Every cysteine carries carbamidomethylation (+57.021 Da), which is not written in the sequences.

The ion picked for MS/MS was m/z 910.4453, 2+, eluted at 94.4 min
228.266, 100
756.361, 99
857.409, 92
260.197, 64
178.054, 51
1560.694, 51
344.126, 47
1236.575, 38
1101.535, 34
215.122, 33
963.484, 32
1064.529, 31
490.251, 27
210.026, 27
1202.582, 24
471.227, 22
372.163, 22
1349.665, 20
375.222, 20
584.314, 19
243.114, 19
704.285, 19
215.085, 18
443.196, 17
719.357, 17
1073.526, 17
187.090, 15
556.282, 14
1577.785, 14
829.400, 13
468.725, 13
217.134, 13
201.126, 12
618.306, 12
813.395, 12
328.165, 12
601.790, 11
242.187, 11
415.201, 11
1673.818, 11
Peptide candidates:
* M(ox)IE(-h2o)VIGDTPFTQDDLK - very low
Precursor neutral mass: 1818.876 Da
Identified fragments: b7 756.361, b8 857.409, y2 260.197, b14 1560.694, y11 1236.575, b10 1101.535, y8 963.484, y9 1064.529, y4 490.251, b11 1202.582, b4 471.227, b3 372.163, y12 1349.665, y3 375.222, b5 584.314, b2-H2O 243.114, internal PFTQDD 704.285, y6 719.357, y5 618.306, y2-H2O 242.187

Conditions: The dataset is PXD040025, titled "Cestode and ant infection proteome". Species of origin: Temnothorax nylanderi. Digestion of the proteins employed trypsin. The measurements used Q Exactive HF as the mass spectrometer and HCD for fragmentation.